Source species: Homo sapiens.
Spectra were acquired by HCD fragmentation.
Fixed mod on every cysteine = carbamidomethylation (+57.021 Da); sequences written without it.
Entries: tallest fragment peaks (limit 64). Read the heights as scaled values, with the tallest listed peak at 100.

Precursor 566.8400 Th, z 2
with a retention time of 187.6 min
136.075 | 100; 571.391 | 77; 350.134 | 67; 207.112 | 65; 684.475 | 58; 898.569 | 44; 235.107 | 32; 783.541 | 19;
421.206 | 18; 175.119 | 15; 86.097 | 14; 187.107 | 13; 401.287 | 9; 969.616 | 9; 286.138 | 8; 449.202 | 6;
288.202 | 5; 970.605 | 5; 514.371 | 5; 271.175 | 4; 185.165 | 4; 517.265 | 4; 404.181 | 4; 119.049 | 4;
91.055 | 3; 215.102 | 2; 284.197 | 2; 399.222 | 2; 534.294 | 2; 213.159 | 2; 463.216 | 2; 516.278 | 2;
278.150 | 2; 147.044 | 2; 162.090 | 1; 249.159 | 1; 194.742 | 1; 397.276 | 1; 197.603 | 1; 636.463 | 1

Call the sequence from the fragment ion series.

Neutral mass 1131.665 Da (precursor m/z 566.8400, 2+).

The y ladder begins at 19.018 (water plus a proton) and is read from the C-terminus:
y1 175.119: +156.101 = R
y2 288.202: +113.083 = L/I
y3 401.287: +113.085 = L/I
y4 514.371: +113.084 = L/I
y5 571.391: +57.020 = G
y6 684.475: +113.084 = L/I
y7 783.541: +99.066 = V
y8 898.569: +115.028 = D
y9 969.616: +71.047 = A
MH+ - last y ion: 163.06 = Y

Reading the b ions from the N-terminus, with a proton (1.007) as the start:
b2 235.107: +234.100 = a gap that fits A + Y, or F + S, or H + P (order open)
b3 350.134: +115.027 = D
b4 449.202: +99.068 = V

Assigned peptide YADVLGLLLR, theoretical mass 1131.665 Da. The steps do not tell L from I, so the letters chosen there are not shown by the ladders.

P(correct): 99%
Fragment matches: 86.10 is immonium L/I; 136.08 is immonium Y; 175.12 is y1+; 185.17 is int VL-CO; 187.11 is int DV-CO; 207.11 is a2+; 213.16 is int VL; 215.10 is int DV; 235.11 is b2+; 271.18 is y2-NH3+; 284.20 is int LGL; 286.14 is int ADV; 288.20 is y2+; 350.13 is b3+; 399.22 is int ADVL; 401.29 is y3+; 421.21 is a4+; 449.20 is b4+; 514.37 is y4+; 571.39 is y5+; 684.48 is y6+; 783.54 is y7+; 898.57 is y8+; 969.62 is y9+